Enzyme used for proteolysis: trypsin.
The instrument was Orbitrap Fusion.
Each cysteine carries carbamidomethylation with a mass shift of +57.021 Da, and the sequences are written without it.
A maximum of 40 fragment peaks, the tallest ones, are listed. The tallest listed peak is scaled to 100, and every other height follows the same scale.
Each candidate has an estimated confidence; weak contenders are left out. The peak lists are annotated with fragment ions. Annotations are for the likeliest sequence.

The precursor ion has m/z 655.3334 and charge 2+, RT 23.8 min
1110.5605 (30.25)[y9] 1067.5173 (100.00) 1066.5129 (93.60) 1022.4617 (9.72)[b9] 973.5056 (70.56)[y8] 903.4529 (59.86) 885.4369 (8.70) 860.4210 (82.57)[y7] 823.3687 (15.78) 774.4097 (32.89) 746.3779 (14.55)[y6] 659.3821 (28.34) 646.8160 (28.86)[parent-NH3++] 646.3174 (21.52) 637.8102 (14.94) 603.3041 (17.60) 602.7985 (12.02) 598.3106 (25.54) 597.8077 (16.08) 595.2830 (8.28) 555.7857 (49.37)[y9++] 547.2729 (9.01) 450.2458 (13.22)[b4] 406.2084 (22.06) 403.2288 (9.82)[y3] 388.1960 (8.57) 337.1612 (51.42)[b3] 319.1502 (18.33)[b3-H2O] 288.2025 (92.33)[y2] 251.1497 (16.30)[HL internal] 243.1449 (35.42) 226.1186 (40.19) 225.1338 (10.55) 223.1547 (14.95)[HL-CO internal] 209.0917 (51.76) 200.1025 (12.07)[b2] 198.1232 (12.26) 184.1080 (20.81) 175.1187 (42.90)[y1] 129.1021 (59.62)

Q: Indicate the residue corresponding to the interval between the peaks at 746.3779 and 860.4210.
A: The spacing comes out at 114.0431. That corresponds to asparagine (N), residue mass 114.0429.

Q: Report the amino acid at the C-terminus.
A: Arginine [R].

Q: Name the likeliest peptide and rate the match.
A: AQHLNNTQDLR (confident, 99%)
Further peaks fit a co-eluting peptide: NKYEDEINKR/2 at m/z 654.83, with b2 243.14, b3 406.21, y5 659.38, y6 774.41, y7 903.45, y8 1066.51